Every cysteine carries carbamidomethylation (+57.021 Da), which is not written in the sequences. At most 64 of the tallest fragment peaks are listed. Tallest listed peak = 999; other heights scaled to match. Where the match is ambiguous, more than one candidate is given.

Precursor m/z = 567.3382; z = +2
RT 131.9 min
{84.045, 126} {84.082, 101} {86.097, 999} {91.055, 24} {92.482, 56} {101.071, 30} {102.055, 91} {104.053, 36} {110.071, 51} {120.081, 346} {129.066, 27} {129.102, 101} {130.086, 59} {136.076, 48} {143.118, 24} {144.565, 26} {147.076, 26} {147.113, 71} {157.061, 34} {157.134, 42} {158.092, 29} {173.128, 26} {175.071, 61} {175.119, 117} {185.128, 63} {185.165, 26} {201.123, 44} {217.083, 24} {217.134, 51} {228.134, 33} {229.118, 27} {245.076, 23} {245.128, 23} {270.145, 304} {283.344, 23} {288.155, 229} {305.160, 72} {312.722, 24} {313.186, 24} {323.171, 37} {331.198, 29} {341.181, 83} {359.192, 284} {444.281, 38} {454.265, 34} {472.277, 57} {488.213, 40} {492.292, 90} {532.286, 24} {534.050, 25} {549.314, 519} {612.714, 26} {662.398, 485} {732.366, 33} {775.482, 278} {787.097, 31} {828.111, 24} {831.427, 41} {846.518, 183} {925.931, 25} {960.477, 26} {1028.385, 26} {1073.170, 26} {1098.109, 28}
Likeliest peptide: SSLAILGGLFR, probability 0.99
Chemical formula: C52H88N14O14
Calculated mass: 1132.6604 Da
Matched intensity: 75%
Bond coverage: 7 of 10
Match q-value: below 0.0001
Residues the ladder does not order: G8-F10
Fragment annotation: 175.119 [y_1], 492.292 [y_4], 549.314 [y_5], 662.398 [y_6], 775.482 [y_7], 846.518 [y_8], 175.071 [b_2], 288.155 [b_3], 359.192 [b_4], 472.277 [b_5], 158.092 [y_1-NH3], 305.160 [y_2-NH3], 532.286 [y_5-NH3], 157.061 [b_2-H2O], 270.145 [b_3-H2O], 341.181 [b_4-H2O], 454.265 [b_5-H2O], 147.076 [a_2], 331.198 [a_4], 444.281 [a_5], 157.134 [internal LA-CO], 173.128 [internal SL-CO], 185.128 [internal LA], 201.123 [internal SL], 228.134 [internal LGG], 86.097 [immonium L/I], 120.081 [immonium F]

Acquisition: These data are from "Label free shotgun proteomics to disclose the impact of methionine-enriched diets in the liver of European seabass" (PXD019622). Sample: Dicentrarchus labrax. Conditions of this sample: material: liver; time: 85 days of feeding. The digest was prepared with trypsin. The data come from Q Exactive.